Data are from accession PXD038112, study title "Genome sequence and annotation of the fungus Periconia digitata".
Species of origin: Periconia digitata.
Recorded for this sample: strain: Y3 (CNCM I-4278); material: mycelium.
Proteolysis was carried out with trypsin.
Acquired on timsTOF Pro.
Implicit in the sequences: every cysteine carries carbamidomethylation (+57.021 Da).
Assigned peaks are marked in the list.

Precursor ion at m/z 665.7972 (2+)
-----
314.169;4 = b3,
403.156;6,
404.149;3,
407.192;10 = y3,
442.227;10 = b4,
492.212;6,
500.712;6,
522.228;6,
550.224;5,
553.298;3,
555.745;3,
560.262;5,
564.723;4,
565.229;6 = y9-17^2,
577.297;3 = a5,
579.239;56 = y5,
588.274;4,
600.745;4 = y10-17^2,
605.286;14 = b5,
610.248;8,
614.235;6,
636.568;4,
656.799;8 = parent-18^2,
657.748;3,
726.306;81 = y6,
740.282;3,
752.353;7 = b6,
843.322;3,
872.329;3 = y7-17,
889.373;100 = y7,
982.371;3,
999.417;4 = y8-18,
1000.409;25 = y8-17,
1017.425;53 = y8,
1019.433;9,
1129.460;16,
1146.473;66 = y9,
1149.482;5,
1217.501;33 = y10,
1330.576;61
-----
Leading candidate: LAEQYFGDMEK
Assignment confidence: 99%
Elemental formula: C59H87N13O20S
Theoretical neutral mass: 1329.5911 Da
Mass error: -8.5 ppm
Matched intensity: 74%
Bond coverage: 7 of 10
Source protein: Mitochondrial-processing peptidase subunit alpha (PDIGIT_LOCUS3208, A0A9W4XIX5)
Observed mass: 1329.580 Da
Residues the ladder does not order: G7-D8, M9-K11